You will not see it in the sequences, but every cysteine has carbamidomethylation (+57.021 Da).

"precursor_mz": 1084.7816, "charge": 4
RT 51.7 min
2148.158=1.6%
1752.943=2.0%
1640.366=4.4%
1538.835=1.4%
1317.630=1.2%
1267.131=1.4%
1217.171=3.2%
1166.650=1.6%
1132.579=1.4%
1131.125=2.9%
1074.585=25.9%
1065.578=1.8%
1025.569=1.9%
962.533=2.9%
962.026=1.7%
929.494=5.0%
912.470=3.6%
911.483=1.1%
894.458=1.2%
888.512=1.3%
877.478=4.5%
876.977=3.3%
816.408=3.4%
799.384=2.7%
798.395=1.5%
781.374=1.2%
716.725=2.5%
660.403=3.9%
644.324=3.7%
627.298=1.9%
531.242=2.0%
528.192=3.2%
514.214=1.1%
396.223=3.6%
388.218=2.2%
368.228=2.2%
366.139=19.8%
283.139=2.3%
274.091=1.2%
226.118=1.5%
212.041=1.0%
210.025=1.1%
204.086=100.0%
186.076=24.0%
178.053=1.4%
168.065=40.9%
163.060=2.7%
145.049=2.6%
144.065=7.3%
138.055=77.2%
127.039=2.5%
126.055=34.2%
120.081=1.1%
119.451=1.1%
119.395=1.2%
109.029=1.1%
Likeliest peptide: ISDTN(+1257.45)ITAIPQGLPTSLTEVHLDGNKITK at M+2 (prob. 90%)
Calculated monoisotopic mass: 4333.0946 Da
Matched intensity: 86%
Cleavages seen: 11 of 28
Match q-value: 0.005
Precursor neutral mass: 4335.097 Da (M+2 peak)
Residues whose order the peaks leave open: I1-N5, P10-Q11, G12-L13, P14-V20, G24-K29
Annotation: 138.055 [HexNAc fragment], 144.065 [HexNAc fragment], 168.065 [HexNAc-2H2O], 186.076 [HexNAc-H2O], 204.086 [HexNAc], 226.118 [int. PQ], 283.139 [int. PQG], 366.139 [HexHexNAc], 388.218 [y7 2+], 396.223 [int. IPQG], 514.214 [b5-NH3], 528.192 [Hex2HexNAc], 531.242 [b5], 627.298 [b6-NH3], 644.324 [b6], 660.403 [y6], 716.725 [y20 3+], 798.395 [b8-H2O], 799.384 [b8-NH3], 816.408 [b8], 876.977 [y16 2+], 877.478 [y16 2+ iso1], 888.512 [y8], 911.483 [b9-H2O], 912.470 [b9-NH3], 929.494 [b9], 962.026 [y18 2+], 962.533 [y18 2+ iso1], 1025.569 [y9], 1065.578 [y20-H2O 2+], 1074.585 [y20 2+], 1131.125 [y21 2+], 1166.650 [y22 2+], 1217.171 [y23 2+], 1538.835 [Y0 2+], 1640.366 [Y1 2+], 1752.943 [y16], 2148.158 [y20]

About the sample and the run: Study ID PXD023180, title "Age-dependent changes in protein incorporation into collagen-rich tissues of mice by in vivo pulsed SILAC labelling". The sample under study is from Mus musculus. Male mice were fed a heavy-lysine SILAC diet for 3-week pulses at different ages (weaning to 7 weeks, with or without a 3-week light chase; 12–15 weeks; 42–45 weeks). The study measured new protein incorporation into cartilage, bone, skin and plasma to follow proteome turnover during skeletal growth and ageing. Conditions of this sample: treatment: pulsed SILAC heavy lysine diet. Digestion: trypsin. Fragmentation was carried out by HCD.